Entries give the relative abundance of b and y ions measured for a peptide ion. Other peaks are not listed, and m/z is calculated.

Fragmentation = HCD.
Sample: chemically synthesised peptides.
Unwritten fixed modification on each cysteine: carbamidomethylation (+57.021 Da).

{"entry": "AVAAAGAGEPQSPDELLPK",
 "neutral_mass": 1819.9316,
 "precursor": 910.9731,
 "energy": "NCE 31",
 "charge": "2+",
 "mz": [147.113,171.113,242.150,244.166,313.187,357.250,384.224,441.246,470.334,512.283,562.303,569.304,599.376,655.335,698.347,719.365,754.883,811.456,898.488,923.458,1010.490,1123.599,1252.642,1309.663,1380.701,1437.722,1508.759],
 "i": [5,12,32,41,25,8,10,16,2,12,13,8,5,5,13,3,2,17,12,3,3,100,10,32,8,24,12],
 "ion": ["y1","b2","b3","y2","b4","y3","b5","b6","y4","b7","y10^2","b8","y5","y12^2","b9","y14^2","y15^2","y7","y8","b11","b12","y10","y11","y12","y13","y14","y15"]}

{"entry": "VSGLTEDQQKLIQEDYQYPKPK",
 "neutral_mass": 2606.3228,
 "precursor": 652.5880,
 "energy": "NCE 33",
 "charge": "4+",
 "mz": [147.113,187.108,244.129,244.166,254.150,357.213,372.261,462.253,469.313,470.242,584.288,632.377,704.859,760.435,923.499,1011.021,1038.526,1075.542,1126.066,1167.568,1295.627,1408.711],
 "i": [26,42,16,100,11,7,11,7,96,9,8,45,7,24,31,16,29,17,22,32,28,15],
 "ion": ["y1","b2","b3","y2","y6^3","b4","y3","y7^2","y4","y11^3","y9^2","y5","y11^2","y6","y7","y16^2","y8","y17^2","y18^2","y9","y10","y11"]}

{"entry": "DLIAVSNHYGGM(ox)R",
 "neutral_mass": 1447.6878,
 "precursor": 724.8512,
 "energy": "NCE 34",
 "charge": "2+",
 "mz": [175.119,229.118,342.202,368.663,413.239,436.197,469.201,512.308,518.735,554.254,599.261,610.796,667.338,736.320,850.362,937.394,1013.505,1036.463,1107.500,1220.584],
 "i": [51,100,87,5,61,18,13,9,13,28,17,16,9,18,9,35,4,18,24,4],
 "ion": ["y1","b2","b3","y6^2","b4","y4","y8^2","b5","y9^2","y10^2","y5","y11^2","y12^2","y6","y7","y8","b9","y9","y10","y11"]}

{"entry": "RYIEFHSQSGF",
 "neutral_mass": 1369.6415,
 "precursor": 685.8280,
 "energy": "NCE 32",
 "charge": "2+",
 "mz": [166.086,223.108,310.140,320.172,423.716,433.256,438.198,467.233,525.230,531.262,562.298,574.778,603.289,662.289,709.367,809.358,846.426,933.458,1061.516,1214.548],
 "i": [25,15,15,4,58,10,7,73,6,49,62,35,33,18,100,6,83,29,8,2],
 "ion": ["y1","y2","y3","b2","b6^2","b3","y4","b7^2","y5","b8^2","b4","b9^2","b10^2","y6","b5","y7","b6","b7","b8","y10"]}

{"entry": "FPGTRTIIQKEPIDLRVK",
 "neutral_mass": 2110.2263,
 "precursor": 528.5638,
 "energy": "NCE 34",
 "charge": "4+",
 "mz": [147.113,245.128,246.181,258.187,280.153,302.150,315.700,330.677,366.561,372.242,387.219,402.282,420.769,424.575,443.761,446.942,456.926,485.290,494.621,507.790,515.366,549.338,571.838,604.035,613.367,623.042,630.393,636.359,655.393,669.909,741.427,743.477,773.430,798.941,840.530,886.515,969.573,1014.573,1097.668],
 "i": [20,10,3,31,1,1,2,1,4,1,3,7,88,2,1,1,2,9,1,2,58,13,2,3,9,42,51,8,64,5,1,13,3,2,100,3,15,2,5],
 "ion": ["y1","b2","y2","y4^2","b5^2","b3","y5^2","b6^2","y9^3","y6^2","b7^2","y3","y7^2","b11^3","b8^2","y11^3","b12^3","y8^2","b13^3","b9^2","y4","y9^2","b10^2","y15^3","y10^2","y16^3","y5","b11^2","y17^3","y11^2","b13^2","y6","b7","b14^2","y7","b8","y8","b9","y9"]}

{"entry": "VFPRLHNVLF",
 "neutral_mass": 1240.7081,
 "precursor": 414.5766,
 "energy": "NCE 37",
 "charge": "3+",
 "mz": [166.086,247.144,279.170,375.724,432.746,750.441,864.484],
 "i": [100,16,15,20,24,32,17],
 "ion": ["y1","b2","y2","b6^2","b7^2","b6","b7"]}

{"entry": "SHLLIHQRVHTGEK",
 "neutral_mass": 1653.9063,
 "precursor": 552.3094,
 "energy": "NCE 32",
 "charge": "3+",
 "mz": [147.113,167.092,225.098,333.177,338.182,434.225,451.266,546.289,602.831,659.373,715.915,754.908,954.512,1091.570],
 "i": [15,4,83,8,25,10,4,25,19,43,100,7,5,7],
 "ion": ["y1","y3^2","b2","y3","b3","y4","b4","y9^2","y10^2","y11^2","y12^2","b13^2","y8","y9"]}

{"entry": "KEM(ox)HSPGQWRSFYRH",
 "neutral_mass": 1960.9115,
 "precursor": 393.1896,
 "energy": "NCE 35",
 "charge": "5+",
 "mz": [156.077,238.124,271.623,312.178,315.139,393.865,405.180,433.225,445.223,474.234,475.241,526.265,590.294,618.805,622.310,629.271,667.331,709.342],
 "i": [99,3,11,16,3,3,3,9,23,3,11,36,31,100,6,4,11,8],
 "ion": ["y1","y3^2","b4^2","y2","b5^2","y8^3","b3","y6^2","y10^3","y11^3","y3","y7^2","y8^2","y9^2","y4","b5","y10^2","y5"]}

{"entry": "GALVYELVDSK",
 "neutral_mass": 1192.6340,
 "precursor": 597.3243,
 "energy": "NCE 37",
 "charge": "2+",
 "mz": [129.066,147.113,234.145,242.150,341.218,349.172,427.219,448.240,561.324,633.324,690.367,853.430,952.499,1065.583],
 "i": [9,9,57,100,7,51,1,30,30,1,20,53,15,1],
 "ion": ["b2","y1","y2","b3","b4","y3","y7^2","y4","y5","b6","y6","y7","y8","y9"]}

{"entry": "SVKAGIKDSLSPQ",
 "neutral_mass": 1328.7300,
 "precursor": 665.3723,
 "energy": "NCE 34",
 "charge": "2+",
 "mz": [147.076,187.108,244.129,315.203,331.161,386.240,443.261,443.753,444.245,531.277,543.811,556.345,572.322,592.338,774.399,799.467,886.499,887.483,944.505,999.583,1015.542,1086.615,1143.637],
 "i": [14,5,100,2,13,10,4,1,2,6,1,6,6,1,3,2,3,1,4,6,5,19,3],
 "ion": ["y1","b2","y2","b3","y3","b4","b5","b9^2","y4","y5","b11^2","b6","y11^2","b12^2","y7","b8","b9","y8","y9","b10","y10","b11","y11"]}

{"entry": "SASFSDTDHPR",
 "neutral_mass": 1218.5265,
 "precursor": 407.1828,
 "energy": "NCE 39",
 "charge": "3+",
 "mz": [159.076,175.119,205.119,246.108,272.172,313.156,370.670,409.231,414.186,524.258,625.305,740.332,827.364],
 "i": [49,58,10,2,74,10,9,100,11,17,41,22,54],
 "ion": ["b2","y1","y3^2","b3","y2","y5^2","y6^2","y3","y7^2","y4","y5","y6","y7"]}

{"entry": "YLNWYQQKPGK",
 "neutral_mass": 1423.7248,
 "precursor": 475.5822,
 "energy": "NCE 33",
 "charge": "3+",
 "mz": [147.113,151.097,204.134,215.145,277.155,301.187,343.203,391.198,424.735,429.282,517.775,557.341,574.796,577.277,631.338,685.399,740.340,848.462,1034.542,1148.585],
 "i": [11,1,18,1,29,100,2,14,15,27,22,22,30,4,11,31,1,69,9,1],
 "ion": ["y1","y3^2","y2","y4^2","b2","y3","y6^2","b3","y7^2","y4","y8^2","y5","y9^2","b4","y10^2","y6","b5","y7","y8","y9"]}